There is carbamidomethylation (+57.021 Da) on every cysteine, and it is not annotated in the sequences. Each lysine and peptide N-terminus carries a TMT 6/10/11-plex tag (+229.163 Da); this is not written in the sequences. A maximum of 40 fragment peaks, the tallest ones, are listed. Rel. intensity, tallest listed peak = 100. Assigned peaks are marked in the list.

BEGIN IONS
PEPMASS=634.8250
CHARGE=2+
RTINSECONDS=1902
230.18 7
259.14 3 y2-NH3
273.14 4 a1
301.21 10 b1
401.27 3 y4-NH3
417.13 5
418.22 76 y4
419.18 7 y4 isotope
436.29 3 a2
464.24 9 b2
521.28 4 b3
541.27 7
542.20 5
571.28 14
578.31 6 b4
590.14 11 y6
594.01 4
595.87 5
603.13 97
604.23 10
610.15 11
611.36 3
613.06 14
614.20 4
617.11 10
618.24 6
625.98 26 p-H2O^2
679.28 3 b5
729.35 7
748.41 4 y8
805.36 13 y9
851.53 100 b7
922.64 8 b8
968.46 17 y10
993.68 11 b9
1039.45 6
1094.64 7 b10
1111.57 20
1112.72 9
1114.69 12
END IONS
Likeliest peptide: AYGGTGDAATR
Est. probability: 0.99
Chemical formula: C50[13C]4H86N15[15N]O19; Monoisotopic mass: 1267.6360 Da; Bonds covered: 9 of 10; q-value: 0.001; Protein: Aldehyde dehydrogenase, dimeric NADP-preferring (ALDH3A1, P30838); Protein positions: 304-314; Observed mass: 1267.635 Da; Specificity: one end was not made by the enzyme; Residues the ladder does not order: G6-D7

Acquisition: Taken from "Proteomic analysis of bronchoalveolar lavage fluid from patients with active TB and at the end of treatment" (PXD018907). The sample was sourced from Homo sapiens. The sample: material: bronchoalveolar lavage fluid supernatant; mixed groups: active TB pretreatment and end of treatment in one TMT set; extract: albumin and IgG depleted, C18 StageTip fractionated peptides; fraction: fraction 2. The sample was digested using trypsin. The spectra come from Orbitrap Fusion Lumos, and fragmentation was by CID. Fragment tolerance: 0.5 m/z.